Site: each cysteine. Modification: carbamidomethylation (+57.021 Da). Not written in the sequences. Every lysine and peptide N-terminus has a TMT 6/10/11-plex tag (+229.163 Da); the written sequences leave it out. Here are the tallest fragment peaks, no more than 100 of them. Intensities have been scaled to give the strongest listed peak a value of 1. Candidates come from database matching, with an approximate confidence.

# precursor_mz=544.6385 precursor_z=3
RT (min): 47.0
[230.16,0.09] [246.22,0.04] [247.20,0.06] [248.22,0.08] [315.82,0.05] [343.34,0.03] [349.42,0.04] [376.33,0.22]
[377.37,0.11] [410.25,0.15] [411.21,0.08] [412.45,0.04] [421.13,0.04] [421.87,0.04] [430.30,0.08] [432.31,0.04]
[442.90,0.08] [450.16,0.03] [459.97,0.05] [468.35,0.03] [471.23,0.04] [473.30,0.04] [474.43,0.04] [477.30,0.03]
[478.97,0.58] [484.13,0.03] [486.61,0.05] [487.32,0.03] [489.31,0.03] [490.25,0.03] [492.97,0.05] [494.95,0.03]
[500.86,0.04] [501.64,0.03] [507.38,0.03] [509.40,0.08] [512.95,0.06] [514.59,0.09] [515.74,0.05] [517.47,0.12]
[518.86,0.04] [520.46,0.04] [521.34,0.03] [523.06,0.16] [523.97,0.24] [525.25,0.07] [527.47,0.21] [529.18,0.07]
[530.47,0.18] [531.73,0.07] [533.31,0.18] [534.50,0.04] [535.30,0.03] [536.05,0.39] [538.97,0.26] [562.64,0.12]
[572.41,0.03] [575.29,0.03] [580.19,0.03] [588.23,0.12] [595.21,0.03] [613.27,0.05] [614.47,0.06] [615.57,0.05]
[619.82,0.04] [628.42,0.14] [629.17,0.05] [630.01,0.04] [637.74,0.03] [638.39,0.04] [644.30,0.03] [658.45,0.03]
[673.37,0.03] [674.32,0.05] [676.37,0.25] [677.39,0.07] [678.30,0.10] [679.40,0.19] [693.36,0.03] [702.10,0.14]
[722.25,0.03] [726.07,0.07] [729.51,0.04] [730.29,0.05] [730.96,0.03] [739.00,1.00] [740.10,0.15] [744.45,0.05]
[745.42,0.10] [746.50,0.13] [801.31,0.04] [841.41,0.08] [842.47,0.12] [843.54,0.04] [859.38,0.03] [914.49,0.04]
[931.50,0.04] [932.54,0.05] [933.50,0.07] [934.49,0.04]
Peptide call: FPRPNDNWK [probable, 95%]
Chemical formula: C70[13C]8H116N18[15N]2O18
Precursor error: -3.0 ppm
Matched intensity: 23%
Backbone bonds with an ion: 5 of 8
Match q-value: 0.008
Protein's organism: Mus musculus
Precursor neutral mass: 1630.894 Da
Residues the ladder does not order: R3-D6
Fragment assignments:
376.33  y(1)
474.43  b(2)
478.97  b(6)^2
536.05  b(7)^2
538.97  precursor-H2O^3
562.64  y(2)
628.42  y(8)^2
676.37  y(3)
677.39  y(3)+i

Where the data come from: In terms of species, the sample is from Mus musculus. Sample conditions: strain: embryonic stem cells; material: cells; extract: CAPTURE2.0 biotin pull-down (biotinylated dCas9 with MIR-targeting sgRNAs). Proteins were subjected to digestion with trypsin. The instrument was Orbitrap Eclipse, and the fragmentation method was CID. MS2 resolution: low (0.5 m/z tolerance).